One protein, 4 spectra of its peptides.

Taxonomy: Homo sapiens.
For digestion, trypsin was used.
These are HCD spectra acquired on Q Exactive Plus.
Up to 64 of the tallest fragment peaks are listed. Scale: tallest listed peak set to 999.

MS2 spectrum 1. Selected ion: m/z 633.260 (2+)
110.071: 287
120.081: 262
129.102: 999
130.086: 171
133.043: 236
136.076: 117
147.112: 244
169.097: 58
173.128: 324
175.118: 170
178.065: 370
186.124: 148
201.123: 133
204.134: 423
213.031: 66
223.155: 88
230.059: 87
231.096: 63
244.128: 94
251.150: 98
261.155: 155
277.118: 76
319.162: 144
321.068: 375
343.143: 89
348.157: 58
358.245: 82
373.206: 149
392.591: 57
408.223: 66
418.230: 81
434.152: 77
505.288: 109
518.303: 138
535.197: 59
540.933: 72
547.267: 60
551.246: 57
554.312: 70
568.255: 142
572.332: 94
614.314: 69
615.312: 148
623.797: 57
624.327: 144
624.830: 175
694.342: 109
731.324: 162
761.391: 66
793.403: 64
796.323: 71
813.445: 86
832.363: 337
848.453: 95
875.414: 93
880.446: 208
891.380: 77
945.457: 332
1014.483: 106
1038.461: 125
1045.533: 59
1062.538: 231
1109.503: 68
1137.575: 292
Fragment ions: 129.102 = y1-H2O | 321.068 = b2 | 832.363 = y6 | 945.457 = y7 | 120.081 = imm F | 147.112 = y1 | 133.043 = a1 | 130.086 = y1-NH3 | 731.324 = y5 | 261.155 = y2 | 568.255 = y4 | 136.076 = imm Y | 244.128 = y2-NH3 | 434.152 = b3 | 408.223 = y3 | 535.197 = b4
Peptide candidates:
1. C[+57.0215]C[+57.0215]LTYC[+57.0215]FNK: secure

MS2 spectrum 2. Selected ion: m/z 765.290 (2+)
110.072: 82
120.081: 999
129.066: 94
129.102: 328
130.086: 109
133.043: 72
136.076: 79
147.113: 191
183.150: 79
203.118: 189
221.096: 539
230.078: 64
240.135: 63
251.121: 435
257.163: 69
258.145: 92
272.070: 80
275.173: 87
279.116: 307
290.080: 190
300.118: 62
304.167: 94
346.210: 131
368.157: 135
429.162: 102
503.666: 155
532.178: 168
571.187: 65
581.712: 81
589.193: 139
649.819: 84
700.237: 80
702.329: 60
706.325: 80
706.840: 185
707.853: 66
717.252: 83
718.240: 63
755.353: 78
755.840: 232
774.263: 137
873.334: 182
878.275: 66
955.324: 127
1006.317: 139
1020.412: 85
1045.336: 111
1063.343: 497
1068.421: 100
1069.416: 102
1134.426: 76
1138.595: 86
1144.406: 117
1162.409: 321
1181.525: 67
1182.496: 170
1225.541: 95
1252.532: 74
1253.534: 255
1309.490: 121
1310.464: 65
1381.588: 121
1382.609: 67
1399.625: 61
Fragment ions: 120.081 = imm F | 221.096 = y2 | 1063.343 = b10 | 1162.409 = b11 | 290.080 = b2 | 1006.317 = b9 | 589.193 = b5 | 368.157 = y3 | 1309.490 = b12 | 1144.406 = b11-H2O | 1045.336 = b10-H2O | 429.162 = internal-PSDE | 304.167 = internal-GVF | 272.070 = b2-H2O | 700.237 = b6-H2O | 133.043 = imm C(cam) | 878.275 = b7 | 571.187 = b5-H2O | 718.240 = b6 | 300.118 = internal-PSD
Peptide candidates:
1. EC[+57.0215]PSDEC[+57.0215]GAGVFMA: secure

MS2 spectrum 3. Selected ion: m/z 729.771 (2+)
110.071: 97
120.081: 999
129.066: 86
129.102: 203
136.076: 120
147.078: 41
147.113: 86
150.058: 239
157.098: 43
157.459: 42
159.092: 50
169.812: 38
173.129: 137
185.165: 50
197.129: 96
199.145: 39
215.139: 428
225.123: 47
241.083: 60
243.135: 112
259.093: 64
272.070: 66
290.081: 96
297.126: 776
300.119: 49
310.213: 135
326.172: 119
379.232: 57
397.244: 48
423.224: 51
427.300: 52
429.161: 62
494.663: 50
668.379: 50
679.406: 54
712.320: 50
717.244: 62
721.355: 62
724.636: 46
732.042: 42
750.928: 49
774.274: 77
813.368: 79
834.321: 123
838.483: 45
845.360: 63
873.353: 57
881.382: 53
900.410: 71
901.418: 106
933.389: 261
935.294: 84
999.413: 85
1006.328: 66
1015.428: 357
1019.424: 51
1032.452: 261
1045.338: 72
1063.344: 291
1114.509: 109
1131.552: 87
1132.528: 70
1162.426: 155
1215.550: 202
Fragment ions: 120.081 = imm F | 297.126 = y2 | 1063.344 = b10 | 150.058 = y1 | 1162.426 = b11 | 290.081 = b2 | 935.294 = b8 | 1045.338 = b10-H2O | 1006.328 = b9 | 272.070 = b2-H2O | 429.161 = internal-PSDE | 300.119 = internal-PSD
Peptide candidates:
1. EC[+57.0215]PSDEC[+57.0215]GAGVFM: secure

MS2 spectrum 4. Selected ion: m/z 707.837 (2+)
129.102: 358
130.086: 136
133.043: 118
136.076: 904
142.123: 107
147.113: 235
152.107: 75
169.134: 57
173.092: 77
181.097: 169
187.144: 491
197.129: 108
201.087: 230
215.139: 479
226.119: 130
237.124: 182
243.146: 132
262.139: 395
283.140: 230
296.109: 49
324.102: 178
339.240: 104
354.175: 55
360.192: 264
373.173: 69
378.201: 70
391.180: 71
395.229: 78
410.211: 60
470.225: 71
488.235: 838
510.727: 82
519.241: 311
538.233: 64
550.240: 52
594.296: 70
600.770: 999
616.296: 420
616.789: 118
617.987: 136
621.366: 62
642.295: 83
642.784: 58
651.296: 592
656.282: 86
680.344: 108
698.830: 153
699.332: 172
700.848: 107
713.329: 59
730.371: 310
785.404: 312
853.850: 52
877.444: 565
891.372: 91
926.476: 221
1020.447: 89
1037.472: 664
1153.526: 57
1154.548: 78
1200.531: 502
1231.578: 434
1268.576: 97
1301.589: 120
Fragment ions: 600.770 = y9++ | 136.076 = imm Y | 488.235 = y4 | 1037.472 = y8 | 651.296 = y10++ | 877.444 = y7 | 1200.531 = y9 | 187.144 = a2 | 215.139 = b2 | 262.139 = y2 | 129.102 = y1-H2O | 519.241 = y8++ | 730.371 = y6 | 360.192 = b3-H2O | 147.113 = y1 | 324.102 = internal-YC[+57.0215] | 699.332 = prec-NH3++ | 698.830 = prec-H2O++ | 130.086 = y1-NH3 | 243.146 = internal-NK | 1301.589 = y10 | 133.043 = imm C(cam) | 197.129 = b2-H2O | 1268.576 = b10 | 1020.447 = y8-NH3 | 642.295 = y10-H2O++ | 510.727 = y8-NH3++ | 470.225 = y4-H2O | 391.180 = y3 | 378.201 = b3 | 373.173 = y3-H2O | 538.233 = b4 | 642.784 = y10-NH3++ | 1153.526 = b9 | 550.240 = internal-C[+57.0215]FNK
Peptide candidates:
1. LTYC[+57.0215]FNKPEDK: secure

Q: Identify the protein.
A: Ubiquitin-ribosomal protein eS31 fusion protein (RPS27A, P62979).

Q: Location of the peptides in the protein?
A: ECPSDECGAGVFM (120-132), ECPSDECGAGVFMA (120-133), CCLTYCFNK (144-152), LTYCFNKPEDK (146-156).

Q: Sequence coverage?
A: The sequence coverage is 27 of 156 residues, equal to 17%.